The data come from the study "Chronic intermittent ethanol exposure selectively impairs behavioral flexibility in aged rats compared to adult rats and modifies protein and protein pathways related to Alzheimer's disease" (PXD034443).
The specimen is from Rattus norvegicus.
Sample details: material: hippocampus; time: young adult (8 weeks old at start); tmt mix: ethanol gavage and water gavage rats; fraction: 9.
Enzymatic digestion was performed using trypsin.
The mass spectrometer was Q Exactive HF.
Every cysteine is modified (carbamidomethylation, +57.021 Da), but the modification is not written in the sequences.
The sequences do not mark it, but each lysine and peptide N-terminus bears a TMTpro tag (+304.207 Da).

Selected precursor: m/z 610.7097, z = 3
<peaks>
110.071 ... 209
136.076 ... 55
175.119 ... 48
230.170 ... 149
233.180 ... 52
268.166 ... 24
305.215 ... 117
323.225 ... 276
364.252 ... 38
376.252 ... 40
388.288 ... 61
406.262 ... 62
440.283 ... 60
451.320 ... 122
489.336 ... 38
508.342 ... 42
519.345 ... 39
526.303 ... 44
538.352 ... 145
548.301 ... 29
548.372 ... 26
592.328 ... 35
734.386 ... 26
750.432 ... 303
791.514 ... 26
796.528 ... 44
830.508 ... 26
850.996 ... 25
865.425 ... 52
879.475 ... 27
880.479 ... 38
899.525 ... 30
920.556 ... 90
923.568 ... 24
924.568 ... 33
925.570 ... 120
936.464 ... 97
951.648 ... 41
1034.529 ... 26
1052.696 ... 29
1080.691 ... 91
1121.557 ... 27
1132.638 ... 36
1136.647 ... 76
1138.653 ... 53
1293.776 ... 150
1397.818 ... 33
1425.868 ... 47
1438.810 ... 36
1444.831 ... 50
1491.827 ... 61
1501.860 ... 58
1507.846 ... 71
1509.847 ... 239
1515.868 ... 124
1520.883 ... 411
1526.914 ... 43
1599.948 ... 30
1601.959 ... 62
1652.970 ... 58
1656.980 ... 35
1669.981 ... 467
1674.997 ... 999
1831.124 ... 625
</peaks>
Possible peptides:
- TLKEPN(+0.98)SK	probable, 85%
Modified residues: deamidation on N6; Calculated monoisotopic mass: 1829.1080 Da; Share of listed intensity explained: 17%; Bonds covered: 6 of 7; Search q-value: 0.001; Source protein: Band 4.1-like protein 1 (Epb41l1, Q9WTP0); Position in protein: 517-524; Measured neutral mass: 1829.107 Da; Stretches of unproven order: P5-N6
Fragment ions: 750.43 y4 | 1293.78 y6-H2O | 538.35 y2 | 451.32 y1 | 305.22 whole tag | 1080.69 b4 | 406.26 b1 | 951.65 b3 | 519.35 b2 | 1052.70 a4 | 879.48 y5